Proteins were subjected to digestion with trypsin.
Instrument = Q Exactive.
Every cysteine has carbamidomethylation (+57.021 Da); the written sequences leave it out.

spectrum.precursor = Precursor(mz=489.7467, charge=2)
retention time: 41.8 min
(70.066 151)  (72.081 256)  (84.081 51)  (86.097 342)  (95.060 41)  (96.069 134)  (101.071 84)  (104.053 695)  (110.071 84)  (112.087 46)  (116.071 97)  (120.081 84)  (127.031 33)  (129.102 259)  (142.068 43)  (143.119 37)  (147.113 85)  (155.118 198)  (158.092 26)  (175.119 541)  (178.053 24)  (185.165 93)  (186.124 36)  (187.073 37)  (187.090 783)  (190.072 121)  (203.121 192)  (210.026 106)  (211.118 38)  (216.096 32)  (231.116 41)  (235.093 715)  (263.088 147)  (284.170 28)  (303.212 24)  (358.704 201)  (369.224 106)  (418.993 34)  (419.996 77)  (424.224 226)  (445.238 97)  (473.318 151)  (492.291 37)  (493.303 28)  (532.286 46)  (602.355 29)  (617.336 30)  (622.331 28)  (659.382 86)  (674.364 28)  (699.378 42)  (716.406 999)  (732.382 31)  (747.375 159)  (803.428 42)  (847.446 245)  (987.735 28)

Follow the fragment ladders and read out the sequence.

The precursor appears at m/z 489.7467 with charge 2+; its neutral mass is 977.479 Da.

For the y series, read from the C-terminus and start from water plus a proton (19.018):
y1 175.119: +156.101 = R
y2 303.212: +128.093 = K
y4 473.318: +170.106 = tentatively A + V, or G + L/I, order unknown
y5 602.355: +129.037 = E
y6 659.382: +57.027 = G
y7 716.406: +57.024 = G
y8 847.446: +131.040 = M
Final y -> MH+: 131.04 = M

Together the steps give MMGGE[170.106]KR, with each open stretch written as its mass.

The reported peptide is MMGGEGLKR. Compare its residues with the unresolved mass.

170.106 = GL (calculated 170.106)
The whole peptide comes to 977.479 Da, against 977.479 measured.

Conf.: firm
Peaks accounted for:
84.081	immonium K-NH3
86.097	immonium L/I
104.053	immonium M
112.087	immonium R-NH3
158.092	y(1)-NH3
175.119	y(1)
187.073	GE internal
235.093	a(2)
263.088	b(2)
303.212	y(2)
358.704	y(7) 2+
424.224	y(8) 2+
473.318	y(4)
602.355	y(5)
659.382	y(6)
699.378	y(7)-NH3
716.406	y(7)
847.446	y(8)